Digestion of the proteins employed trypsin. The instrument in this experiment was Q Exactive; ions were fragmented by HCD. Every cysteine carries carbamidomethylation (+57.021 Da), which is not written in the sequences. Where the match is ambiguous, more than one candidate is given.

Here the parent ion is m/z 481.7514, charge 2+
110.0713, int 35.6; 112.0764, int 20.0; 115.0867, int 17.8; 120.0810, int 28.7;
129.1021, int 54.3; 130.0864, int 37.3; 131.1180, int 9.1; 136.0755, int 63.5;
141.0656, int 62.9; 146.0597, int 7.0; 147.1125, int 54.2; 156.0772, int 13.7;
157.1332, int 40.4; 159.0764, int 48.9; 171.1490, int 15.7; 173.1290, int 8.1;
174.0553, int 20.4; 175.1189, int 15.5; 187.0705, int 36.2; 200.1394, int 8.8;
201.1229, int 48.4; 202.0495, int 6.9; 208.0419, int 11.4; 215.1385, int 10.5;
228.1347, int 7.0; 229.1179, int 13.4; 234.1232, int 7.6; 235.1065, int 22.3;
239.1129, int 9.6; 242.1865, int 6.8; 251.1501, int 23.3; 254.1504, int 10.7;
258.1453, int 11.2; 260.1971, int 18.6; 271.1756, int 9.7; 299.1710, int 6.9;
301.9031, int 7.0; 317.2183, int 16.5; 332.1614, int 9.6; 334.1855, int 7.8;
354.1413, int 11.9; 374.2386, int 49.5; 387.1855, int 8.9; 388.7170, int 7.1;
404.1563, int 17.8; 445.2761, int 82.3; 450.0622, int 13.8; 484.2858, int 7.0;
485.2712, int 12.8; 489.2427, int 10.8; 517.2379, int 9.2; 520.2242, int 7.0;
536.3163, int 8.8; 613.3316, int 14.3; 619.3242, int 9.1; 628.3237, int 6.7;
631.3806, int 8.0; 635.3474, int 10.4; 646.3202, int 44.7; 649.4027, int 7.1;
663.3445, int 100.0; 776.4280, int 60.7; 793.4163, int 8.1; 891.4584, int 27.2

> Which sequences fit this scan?
  ADIW[+31.9898]AGGLK, 0.90

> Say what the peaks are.
y1-H2O 129.1021
y1-NH3 130.0864
y1 147.1125
a2 159.0764
b2 187.0705
int(DI-CO) 201.1229
int(GGL) 228.1347
int(DI) 229.1179
y2-H2O 242.1865
y2 260.1971
int(AGGL) 299.1710
y3 317.2183
int(IW[+31.9898]) 332.1614
y4 374.2386
y7 2+ 388.7170
int(W[+31.9898]AGG) 404.1563
y5 445.2761
y6-NH3 646.3202
y6 663.3445
y7 776.4280
y8 891.4584

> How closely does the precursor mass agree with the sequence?
Against the calculated m/z of 481.7507, the error is +1.4 ppm.

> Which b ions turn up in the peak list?
b2.